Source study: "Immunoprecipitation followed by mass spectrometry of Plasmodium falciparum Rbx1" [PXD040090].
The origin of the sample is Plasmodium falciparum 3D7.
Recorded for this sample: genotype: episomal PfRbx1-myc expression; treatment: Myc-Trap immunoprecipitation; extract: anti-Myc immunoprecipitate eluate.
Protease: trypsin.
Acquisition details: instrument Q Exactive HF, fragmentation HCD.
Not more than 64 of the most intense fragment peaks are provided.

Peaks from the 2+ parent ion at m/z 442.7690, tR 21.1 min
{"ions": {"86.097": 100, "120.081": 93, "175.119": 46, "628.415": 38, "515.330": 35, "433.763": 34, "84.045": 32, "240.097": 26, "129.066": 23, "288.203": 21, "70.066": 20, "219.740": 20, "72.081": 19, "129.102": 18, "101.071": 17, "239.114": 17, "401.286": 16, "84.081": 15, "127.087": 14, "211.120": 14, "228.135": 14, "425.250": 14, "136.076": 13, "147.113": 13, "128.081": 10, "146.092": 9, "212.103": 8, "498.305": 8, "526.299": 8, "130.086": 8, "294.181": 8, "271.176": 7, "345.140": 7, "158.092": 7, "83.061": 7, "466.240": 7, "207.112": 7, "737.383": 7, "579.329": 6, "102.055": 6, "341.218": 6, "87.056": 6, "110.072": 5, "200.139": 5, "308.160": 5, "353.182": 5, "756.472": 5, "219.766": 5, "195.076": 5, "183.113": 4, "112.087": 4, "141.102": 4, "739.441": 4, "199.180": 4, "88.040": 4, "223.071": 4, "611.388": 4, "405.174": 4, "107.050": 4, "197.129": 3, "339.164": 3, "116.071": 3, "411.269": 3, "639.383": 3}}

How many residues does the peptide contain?
Number of residues: 7.

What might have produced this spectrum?
  QQLNILR: 99%

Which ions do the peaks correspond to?
86.097	imm(L/I)
175.119	y1
628.415	y5
515.330	y4
433.763	precursor-H2O^2+
84.045	imm(Q-NH3)
240.097	b2-NH3
288.203	y2
101.071	a1
239.114	b2-H2O
401.286	y3
228.135	int. LN
498.305	y4-NH3
271.176	y2-NH3
158.092	y1-NH3
466.240	b4-H2O
579.329	b5-H2O
341.218	int. LNI
87.056	imm(N)
200.139	int. LN-CO
353.182	b3-NH3
756.472	y6
112.087	imm(R-NH3)
739.441	y6-NH3
611.388	y5-NH3

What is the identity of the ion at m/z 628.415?
m/z 628.415 corresponds to y5, i.e. the last 5 residues (LNILR), charge 1+.

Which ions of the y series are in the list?
y1, y2, y3, y4, y5 and y6.